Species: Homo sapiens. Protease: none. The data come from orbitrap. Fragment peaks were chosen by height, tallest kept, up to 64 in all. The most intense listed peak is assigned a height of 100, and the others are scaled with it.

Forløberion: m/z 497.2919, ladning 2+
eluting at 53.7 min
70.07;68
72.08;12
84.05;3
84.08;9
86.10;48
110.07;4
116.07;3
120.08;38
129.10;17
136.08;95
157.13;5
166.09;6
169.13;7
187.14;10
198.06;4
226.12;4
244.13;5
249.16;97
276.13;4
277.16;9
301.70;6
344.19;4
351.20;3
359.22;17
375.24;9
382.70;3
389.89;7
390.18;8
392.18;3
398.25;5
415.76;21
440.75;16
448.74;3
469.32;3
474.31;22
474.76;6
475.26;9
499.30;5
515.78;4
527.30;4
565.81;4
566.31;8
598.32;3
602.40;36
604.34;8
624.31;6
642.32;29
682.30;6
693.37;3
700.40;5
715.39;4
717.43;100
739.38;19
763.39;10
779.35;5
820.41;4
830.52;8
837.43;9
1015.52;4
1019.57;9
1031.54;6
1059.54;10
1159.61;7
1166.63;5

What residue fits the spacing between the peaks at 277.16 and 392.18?
The separation is 115.02, consistent with aspartate (D) at residue mass 115.03.

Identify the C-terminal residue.
Leucine or isoleucine, written L/I.

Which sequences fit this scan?
YIDKVRSL (very strong, 98%)

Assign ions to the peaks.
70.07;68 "?"
72.08;12 "Imm-V"
84.05;3 "?"
84.08;9 "Imm-K-NH3"
86.10;48 "Imm-L/I"
110.07;4 "?"
116.07;3 "?"
120.08;38 "?"
129.10;17 "?"
136.08;95 "Imm-Y"
157.13;5 "?"
166.09;6 "?"
169.13;7 "?"
187.14;10 "?"
198.06;4 "?"
226.12;4 "?"
244.13;5 "internal-DK"
249.16;97 "a2"
276.13;4 "?"
277.16;9 "b2"
301.70;6 "y5++"
344.19;4 "?"
351.20;3 "?"
359.22;17 "y6++"
375.24;9 "y3"
382.70;3 "?"
389.89;7 "?"
390.18;8 "?"
392.18;3 "b3"
398.25;5 "?"
415.76;21 "y7++"
440.75;16 "?"
448.74;3 "?"
469.32;3 "?"
474.31;22 "y4"
474.76;6 "?"
475.26;9 "?"
499.30;5 "internal-DKVR"
515.78;4 "?"
527.30;4 "?"
565.81;4 "?"
566.31;8 "?"
598.32;3 "?"
602.40;36 "y5"
604.34;8 "?"
624.31;6 "?"
642.32;29 "?"
682.30;6 "?"
693.37;3 "?"
700.40;5 "y6-NH3"
715.39;4 "?"
717.43;100 "y6"
739.38;19 "?"
763.39;10 "?"
779.35;5 "?"
820.41;4 "?"
830.52;8 "y7"
837.43;9 "?"
1015.52;4 "?"
1019.57;9 "?"
1031.54;6 "?"
1059.54;10 "?"
1159.61;7 "?"
1166.63;5 "?"

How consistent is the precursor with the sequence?
The m/z should be 497.2900 in theory, so the error is +3.8 ppm.

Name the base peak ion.
m/z 717.43: y6, the last 6 residues (DKVRSL), charge 1+.

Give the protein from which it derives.
Lamin-B1 (LMNB1, P20700), residues 46 to 53.

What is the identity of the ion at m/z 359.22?
The peak at m/z 359.22 is the ion y6++, which here means the last 6 residues (DKVRSL), charge 2+.